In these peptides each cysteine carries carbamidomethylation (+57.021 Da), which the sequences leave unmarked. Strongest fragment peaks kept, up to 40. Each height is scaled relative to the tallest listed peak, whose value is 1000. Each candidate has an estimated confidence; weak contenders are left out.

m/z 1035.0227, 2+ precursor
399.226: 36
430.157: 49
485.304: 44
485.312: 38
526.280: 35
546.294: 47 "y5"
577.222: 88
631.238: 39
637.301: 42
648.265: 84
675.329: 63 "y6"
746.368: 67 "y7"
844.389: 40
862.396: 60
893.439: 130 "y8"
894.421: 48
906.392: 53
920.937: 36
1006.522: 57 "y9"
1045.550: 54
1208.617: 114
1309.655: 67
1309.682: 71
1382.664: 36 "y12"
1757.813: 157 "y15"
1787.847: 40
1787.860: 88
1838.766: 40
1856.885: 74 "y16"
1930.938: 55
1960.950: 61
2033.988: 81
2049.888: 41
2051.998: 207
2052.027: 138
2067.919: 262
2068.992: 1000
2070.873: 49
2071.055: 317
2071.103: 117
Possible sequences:
  VIVFNNNDFIFAEEQAAK, 0.90
Modified residues: none
Molecular formula: C95H141N23O29
Calculated mass: 2068.0266 Da
Mass error: +2.1 ppm
Explained intensity: 15%
Taxon: Chryseobacterium nematophagum
Precursor neutral mass: 2068.031 Da
Residues whose order the peaks leave open: V1-I2, F4-N6, N7-F9, E14-K18
Further peaks fit a co-eluting peptide: NADEFALTYDTSGTVGPAIK (2+, m/z 1035.51): b4 430.157, y5 485.312, b5 577.222, b6 648.265, b8 862.396, y11 1045.550, y12 1208.617

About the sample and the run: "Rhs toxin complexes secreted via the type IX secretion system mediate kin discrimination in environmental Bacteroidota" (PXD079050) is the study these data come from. Sample: Chryseobacterium nematophagum. Recorded for this sample: material: culture supernatant (secreted proteins); time: overnight culture; extract: TCA precipitation. Digestion enzyme: trypsin. Spectra were acquired on timsTOF HT.